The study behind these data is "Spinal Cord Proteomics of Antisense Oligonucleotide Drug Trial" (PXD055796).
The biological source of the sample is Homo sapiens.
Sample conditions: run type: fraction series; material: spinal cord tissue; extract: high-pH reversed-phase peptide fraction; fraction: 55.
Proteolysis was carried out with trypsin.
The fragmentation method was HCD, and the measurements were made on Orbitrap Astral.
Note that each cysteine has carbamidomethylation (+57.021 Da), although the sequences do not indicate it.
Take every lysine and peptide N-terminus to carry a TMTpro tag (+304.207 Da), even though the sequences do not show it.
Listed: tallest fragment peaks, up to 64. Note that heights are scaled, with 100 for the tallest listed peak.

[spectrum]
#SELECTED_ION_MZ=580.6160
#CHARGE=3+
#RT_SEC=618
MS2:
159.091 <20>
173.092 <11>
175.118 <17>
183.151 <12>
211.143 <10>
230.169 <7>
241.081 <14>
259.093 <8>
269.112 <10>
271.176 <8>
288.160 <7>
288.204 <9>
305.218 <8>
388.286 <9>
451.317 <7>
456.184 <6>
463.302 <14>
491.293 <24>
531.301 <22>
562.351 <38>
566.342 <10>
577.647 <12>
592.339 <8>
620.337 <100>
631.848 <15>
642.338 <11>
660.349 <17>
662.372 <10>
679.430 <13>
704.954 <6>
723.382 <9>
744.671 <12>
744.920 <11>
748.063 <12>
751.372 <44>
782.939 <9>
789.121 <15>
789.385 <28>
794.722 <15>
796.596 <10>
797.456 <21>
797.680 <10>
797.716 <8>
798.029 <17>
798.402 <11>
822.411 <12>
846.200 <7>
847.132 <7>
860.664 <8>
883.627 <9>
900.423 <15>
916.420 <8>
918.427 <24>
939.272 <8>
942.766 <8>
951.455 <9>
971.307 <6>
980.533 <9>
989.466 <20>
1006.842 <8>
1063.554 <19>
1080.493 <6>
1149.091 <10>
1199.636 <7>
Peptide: WEMAEEEGWIR, firm
PTMs: only the fixed ones
Calculated monoisotopic mass: 1738.8309 Da
Precursor error: -2.7 ppm
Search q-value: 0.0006
Specificity: one end was not made by the enzyme
Residues the ladder does not order: G8-W9
Ion assignments:
620.337,b2+
751.372,b3+
789.385,y6+
491.293,b1+
918.427,y7+
531.301,y4+
159.091,imm W
989.466,y8+
175.118,y1+
660.349,y5+
900.423,y7-H2O+
463.302,a1+
241.081,internal EE-H2O
822.411,b4+
642.338,y5-H2O+
723.382,a3+
288.204,y2+
951.455,b5+
592.339,a2+
259.093,internal EE
271.176,y2-NH3+
1080.493,b6+